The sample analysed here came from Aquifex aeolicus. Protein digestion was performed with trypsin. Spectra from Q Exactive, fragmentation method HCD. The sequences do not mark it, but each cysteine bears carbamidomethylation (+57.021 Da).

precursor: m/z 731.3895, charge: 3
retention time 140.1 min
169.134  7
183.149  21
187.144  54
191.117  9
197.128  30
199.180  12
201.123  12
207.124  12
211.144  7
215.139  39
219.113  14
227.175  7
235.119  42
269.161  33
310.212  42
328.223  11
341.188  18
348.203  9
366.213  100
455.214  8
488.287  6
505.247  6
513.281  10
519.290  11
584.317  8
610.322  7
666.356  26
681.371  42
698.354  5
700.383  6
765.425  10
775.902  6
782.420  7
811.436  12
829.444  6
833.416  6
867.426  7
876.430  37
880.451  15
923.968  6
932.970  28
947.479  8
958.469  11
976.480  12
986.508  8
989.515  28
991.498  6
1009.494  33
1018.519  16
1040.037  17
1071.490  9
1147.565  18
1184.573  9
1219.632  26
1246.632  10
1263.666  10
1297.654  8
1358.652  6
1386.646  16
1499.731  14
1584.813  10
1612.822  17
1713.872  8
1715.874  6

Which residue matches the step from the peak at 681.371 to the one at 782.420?
The spacing of 101.049 matches threonine (T), whose residue mass is 101.048.

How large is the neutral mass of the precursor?
In daltons, 2191.147, from (m/z − 1.00728) × 3.

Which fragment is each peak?
187.144 -> a2 | 191.117 -> AF-CO internal | 197.128 -> b2-H2O | 199.180 -> LI-CO internal | 201.123 -> IS internal | 207.124 -> PH-CO internal | 215.139 -> b2 | 219.113 -> AF internal | 227.175 -> LI internal | 235.119 -> PH internal | 269.161 -> y2 | 310.212 -> b3-H2O | 328.223 -> b3 | 341.188 -> y6^2 | 348.203 -> y3-H2O | 366.213 -> y3 | 513.281 -> y4 | 584.317 -> y5 | 681.371 -> y6 | 782.420 -> y7 | 867.426 -> y15-H2O^2 | 876.430 -> y15^2 | 923.968 -> y16-H2O^2 | 932.970 -> y16^2 | 986.508 -> y9 | 989.515 -> y17^2 | 1040.037 -> y18^2 | 1263.666 -> b11

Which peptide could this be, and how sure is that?
ITLISDRPYFGFTPAFPHL
Confidence: high